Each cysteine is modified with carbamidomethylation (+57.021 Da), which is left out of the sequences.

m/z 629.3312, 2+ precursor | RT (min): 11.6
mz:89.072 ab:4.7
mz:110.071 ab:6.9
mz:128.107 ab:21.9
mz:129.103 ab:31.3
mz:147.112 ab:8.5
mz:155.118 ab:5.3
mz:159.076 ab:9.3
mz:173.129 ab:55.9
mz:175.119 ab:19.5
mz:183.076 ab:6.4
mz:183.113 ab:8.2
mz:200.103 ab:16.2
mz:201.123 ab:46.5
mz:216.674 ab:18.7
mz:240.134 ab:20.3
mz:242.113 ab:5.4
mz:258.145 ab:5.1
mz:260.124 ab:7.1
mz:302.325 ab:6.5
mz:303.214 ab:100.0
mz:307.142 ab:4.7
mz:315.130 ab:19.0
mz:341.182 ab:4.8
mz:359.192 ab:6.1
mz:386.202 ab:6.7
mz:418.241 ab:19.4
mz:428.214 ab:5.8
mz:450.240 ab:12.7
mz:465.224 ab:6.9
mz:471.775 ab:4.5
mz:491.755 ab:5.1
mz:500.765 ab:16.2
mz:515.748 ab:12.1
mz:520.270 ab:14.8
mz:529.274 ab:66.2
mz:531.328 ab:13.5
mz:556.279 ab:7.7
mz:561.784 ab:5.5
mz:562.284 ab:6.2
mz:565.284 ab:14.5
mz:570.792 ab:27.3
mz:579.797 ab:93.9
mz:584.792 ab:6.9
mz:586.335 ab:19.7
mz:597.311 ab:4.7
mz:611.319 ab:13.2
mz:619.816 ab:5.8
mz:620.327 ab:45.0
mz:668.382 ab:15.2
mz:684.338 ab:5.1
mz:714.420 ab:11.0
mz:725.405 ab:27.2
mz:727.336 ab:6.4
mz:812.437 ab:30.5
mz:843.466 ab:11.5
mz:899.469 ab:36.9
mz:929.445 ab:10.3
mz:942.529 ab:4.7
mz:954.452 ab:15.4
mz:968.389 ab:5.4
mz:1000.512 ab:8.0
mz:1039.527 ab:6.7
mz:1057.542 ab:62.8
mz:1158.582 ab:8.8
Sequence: VTGTSSGHIDRK 0.99
Molecular formula: C51H88N18O19; Calculated mass: 1256.6473 Da; Intensity explained: 74%; Bonds covered: 11 of 11; Observed mass: 1256.648 Da
Assigned peaks: immonium H at 110.071; y1-H2O+ at 129.103; y1+ at 147.112; TG internal at 159.076; a2+ at 173.129; b2-H2O+ at 183.113; b2+ at 201.123; b3-H2O+ at 240.134; TGT-H2O internal at 242.113; b3+ at 258.145; TGT internal at 260.124; y2+ at 303.214; b4-H2O+ at 341.182; b4+ at 359.192; y3+ at 418.241; b5-H2O+ at 428.214; y8++ at 450.240; y9-H2O++ at 491.755; y9++ at 500.765; y10-H2O++ at 520.270; y10++ at 529.274; y4+ at 531.328; b11++ at 556.279; y11-H2O++ at 570.792; y11++ at 579.797; parent-H2O++ at 620.327; y5+ at 668.382; y6+ at 725.405; b8+ at 727.336; y7+ at 812.437; y8+ at 899.469; y9+ at 1000.512; y10-H2O+ at 1039.527; y10+ at 1057.542; y11+ at 1158.582

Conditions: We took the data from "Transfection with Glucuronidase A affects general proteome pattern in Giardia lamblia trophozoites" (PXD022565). Taxonomy: Giardia duodenalis assemblage B. The sample: strain: WBC6; material: trophozoites; genotype: wild type (untransfected); medium: modified TYI-S-33. The peptides come from proteins digested with trypsin. Instrument: Q Exactive HF (fragmentation by HCD).